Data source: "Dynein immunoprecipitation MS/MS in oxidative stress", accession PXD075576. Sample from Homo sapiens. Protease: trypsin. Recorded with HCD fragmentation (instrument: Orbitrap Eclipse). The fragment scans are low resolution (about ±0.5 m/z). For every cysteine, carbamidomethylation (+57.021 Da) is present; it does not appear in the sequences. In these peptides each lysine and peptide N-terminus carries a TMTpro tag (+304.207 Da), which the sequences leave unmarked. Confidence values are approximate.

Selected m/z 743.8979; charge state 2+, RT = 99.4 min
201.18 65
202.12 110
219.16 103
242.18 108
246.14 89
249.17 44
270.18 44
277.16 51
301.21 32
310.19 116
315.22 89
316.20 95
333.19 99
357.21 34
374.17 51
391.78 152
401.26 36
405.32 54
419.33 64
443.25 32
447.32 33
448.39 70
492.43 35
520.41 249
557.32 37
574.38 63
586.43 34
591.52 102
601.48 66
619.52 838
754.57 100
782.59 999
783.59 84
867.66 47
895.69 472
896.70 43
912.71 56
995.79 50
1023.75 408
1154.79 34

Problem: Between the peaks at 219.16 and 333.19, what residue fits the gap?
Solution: They sit 114.03 apart, and that matches asparagine (N) (residue mass 114.04).

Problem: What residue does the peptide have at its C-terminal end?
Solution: Leucine or isoleucine, i.e. L/I.

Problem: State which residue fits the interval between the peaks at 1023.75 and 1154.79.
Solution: The gap is 131.04, which matches methionine (M), residue mass 131.04.

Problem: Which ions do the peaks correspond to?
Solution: 219.16 is y2+ +SL, 333.19 is y3+ +N, 419.33 is b1+ +N, 619.52 is b3+ +SL, 782.59 is b4+ +Y, 895.69 is b5+ +L, 1023.75 is b6+ +Q, 1154.79 is b7+ +M, 201.18 is y2-H2O+, 315.22 is y3-H2O+, 316.20 is y3-NH3+, 447.32 is y4-NH3+, 574.38 is y5-H2O+, 601.48 is b3-H2O+, 591.52 is a3+, 754.57 is a4+, 867.66 is a5+, 995.79 is a6+, 783.59 is b4+ isotope, 896.70 is b5+ isotope

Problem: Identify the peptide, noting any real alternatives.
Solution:
1. NSLYLQMNSL | 99%

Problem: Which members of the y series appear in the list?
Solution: y2 and y3.

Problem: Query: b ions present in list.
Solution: b1, b3, b4, b5, b6 and b7.

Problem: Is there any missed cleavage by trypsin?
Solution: None were missed.